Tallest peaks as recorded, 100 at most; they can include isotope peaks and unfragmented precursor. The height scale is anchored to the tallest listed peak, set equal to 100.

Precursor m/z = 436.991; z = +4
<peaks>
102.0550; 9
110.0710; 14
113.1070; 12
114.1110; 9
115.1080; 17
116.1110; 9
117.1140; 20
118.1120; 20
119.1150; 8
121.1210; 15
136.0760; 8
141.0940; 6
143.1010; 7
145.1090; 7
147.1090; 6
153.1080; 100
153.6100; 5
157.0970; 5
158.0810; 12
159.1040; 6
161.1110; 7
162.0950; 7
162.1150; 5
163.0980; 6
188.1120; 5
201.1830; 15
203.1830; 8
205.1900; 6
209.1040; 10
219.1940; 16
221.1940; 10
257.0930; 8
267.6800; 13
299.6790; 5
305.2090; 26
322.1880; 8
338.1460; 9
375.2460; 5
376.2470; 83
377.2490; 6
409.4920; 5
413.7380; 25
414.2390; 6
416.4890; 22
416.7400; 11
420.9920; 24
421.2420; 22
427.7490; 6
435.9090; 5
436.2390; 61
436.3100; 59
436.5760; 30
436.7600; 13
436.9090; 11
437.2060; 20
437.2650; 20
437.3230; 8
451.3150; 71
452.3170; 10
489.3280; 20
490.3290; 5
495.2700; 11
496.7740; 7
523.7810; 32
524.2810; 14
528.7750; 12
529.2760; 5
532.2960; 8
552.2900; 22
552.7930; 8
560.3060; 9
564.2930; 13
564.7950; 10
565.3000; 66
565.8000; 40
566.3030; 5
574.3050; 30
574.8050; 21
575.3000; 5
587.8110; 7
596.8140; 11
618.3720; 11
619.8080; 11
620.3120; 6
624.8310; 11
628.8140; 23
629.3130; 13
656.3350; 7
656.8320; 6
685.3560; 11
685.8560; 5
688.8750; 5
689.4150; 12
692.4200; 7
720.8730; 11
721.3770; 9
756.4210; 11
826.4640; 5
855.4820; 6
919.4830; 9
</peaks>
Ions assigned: {"451.3150": "y1 +K[+304.2054]", "299.6790": "y2 2+ +M[+15.9949]", "756.4210": "y4 +GT", "919.4830": "y5 +Y", "528.7750": "y6 2+ +H", "564.2930": "y7 2+ +A", "628.8140": "y8 2+ +E", "685.3560": "y9 2+ +L", "376.2470": "b1 +[+304.2054]-A", "489.3280": "b2 +L", "618.3720": "b3 +E", "689.4150": "b4 +A", "826.4640": "b5 +H", "413.7380": "b5 2+", "495.2700": "b6 2+ +Y", "523.7810": "b7 2+ +G", "574.3050": "b8 2+ +T", "267.6800": "y2-CH4SO 2+", "692.4200": "y4-CH4SO", "855.4820": "y5-CH4SO", "496.7740": "y6-CH4SO 2+", "532.2960": "y7-CH4SO 2+", "596.8140": "y8-CH4SO 2+", "619.8080": "y8-H2O 2+", "565.3000": "b8-H2O 2+", "420.9920": "p-CH4SO 4+", "209.1040": "int AH", "338.1460": "int EAH", "102.0550": "E immonium", "110.0710": "H immonium", "136.0760": "Y immonium", "305.2090": "intact tag", "113.1070": "reporter", "114.1110": "reporter", "115.1080": "reporter", "116.1110": "reporter", "117.1140": "reporter", "118.1120": "reporter", "119.1150": "reporter", "121.1210": "reporter", "377.2490": "b1 M+1", "414.2390": "b5 2+ M+1", "421.2420": "p-CH4SO 4+ M+1", "452.3170": "y1 M+1", "490.3290": "b2 M+1", "524.2810": "b7 2+ M+1", "529.2760": "y6 2+ M+1", "564.7950": "y7 2+ M+1", "565.8000": "b8-H2O 2+ M+1", "566.3030": "b8-H2O 2+ M+2", "574.8050": "b8 2+ M+1", "620.3120": "y8-H2O 2+ M+1", "629.3130": "y8 2+ M+1", "685.8560": "y9 2+ M+1"}
Peptide matches:
- [+304.2054]-ALEAHYGTM[+15.9949]K[+304.2054] (99%)
Monoisotopic mass: 1743.9439 Da | Cleavages seen: 9 of 9 | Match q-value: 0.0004 | Observed mass: 1743.935 Da | Order not shown by the fragments: none

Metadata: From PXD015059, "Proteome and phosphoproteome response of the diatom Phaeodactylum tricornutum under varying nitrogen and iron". This sample is of Phaeodactylum tricornutum origin. Proteins were digested with trypsin. Tandem mass spectra were obtained on LTQ Orbitrap Velos.